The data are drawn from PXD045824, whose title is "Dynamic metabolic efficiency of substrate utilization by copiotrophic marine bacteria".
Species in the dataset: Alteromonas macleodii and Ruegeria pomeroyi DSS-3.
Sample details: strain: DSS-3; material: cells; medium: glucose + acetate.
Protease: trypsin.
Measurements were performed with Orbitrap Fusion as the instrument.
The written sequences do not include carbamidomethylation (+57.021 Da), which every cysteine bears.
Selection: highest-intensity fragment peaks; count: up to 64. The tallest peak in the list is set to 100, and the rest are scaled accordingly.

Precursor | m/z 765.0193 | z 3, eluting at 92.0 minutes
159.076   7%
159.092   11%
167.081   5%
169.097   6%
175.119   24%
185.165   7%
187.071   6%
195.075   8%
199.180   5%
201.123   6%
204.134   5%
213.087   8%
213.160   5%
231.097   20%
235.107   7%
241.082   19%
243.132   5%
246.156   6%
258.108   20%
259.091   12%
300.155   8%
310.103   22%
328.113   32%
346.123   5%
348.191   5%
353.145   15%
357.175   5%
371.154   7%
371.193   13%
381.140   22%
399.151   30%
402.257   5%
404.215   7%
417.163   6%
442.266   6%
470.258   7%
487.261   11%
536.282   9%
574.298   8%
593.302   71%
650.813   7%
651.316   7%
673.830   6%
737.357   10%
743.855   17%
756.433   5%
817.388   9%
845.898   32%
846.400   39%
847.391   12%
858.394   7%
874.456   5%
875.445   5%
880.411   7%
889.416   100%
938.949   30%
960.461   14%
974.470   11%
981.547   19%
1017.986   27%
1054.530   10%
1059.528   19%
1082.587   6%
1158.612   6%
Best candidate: EESAVSGFWDNPVSQEEARR 99%
Mods: none
Formula: C97H145N29O36
Mass error: -2.0 ppm
Intensity explained: 63%
Cleavages seen: 12 of 19
From protein: type I site-specific deoxyribonuclease (hsdR, Q5LPW4)
Neutral mass: 2292.036 Da
Order not fixed by the main ion series: P12-E17, A18-R19
Annotated peaks:
159.076   7% SA internal
159.092   11% immonium W
167.081   5% none
169.097   6% none
175.119   24% y1
185.165   7% none
187.071   6% none
195.075   8% none
199.180   5% none
201.123   6% none
204.134   5% none
213.087   8% none
213.160   5% none
231.097   20% a2
235.107   7% none
241.082   19% b2-H2O
243.132   5% none
246.156   6% none
258.108   20% QE internal
259.091   12% b2
300.155   8% none
310.103   22% none
328.113   32% b3-H2O
346.123   5% b3
348.191   5% none
353.145   15% none
357.175   5% none
371.154   7% none
371.193   13% none
381.140   22% none
399.151   30% b4-H2O
402.257   5% y3
404.215   7% none
417.163   6% b4
442.266   6% none
470.258   7% none
487.261   11% none
536.282   9% y9(2+)
574.298   8% none
593.302   71% y10(2+)
650.813   7% y11(2+)
651.316   7% y11(2+) 13C
673.830   6% none
737.357   10% none
743.855   17% y12(2+)
756.433   5% none
817.388   9% y13(2+)
845.898   32% y14(2+)
846.400   39% y14(2+) 13C
847.391   12% none
858.394   7% none
874.456   5% none
875.445   5% none
880.411   7% y15-H2O(2+)
889.416   100% y15(2+)
938.949   30% y16(2+)
960.461   14% none
974.470   11% y17(2+)
981.547   19% none
1017.986   27% y18(2+)
1054.530   10% y9-NH3
1059.528   19% none
1082.587   6% none
1158.612   6% none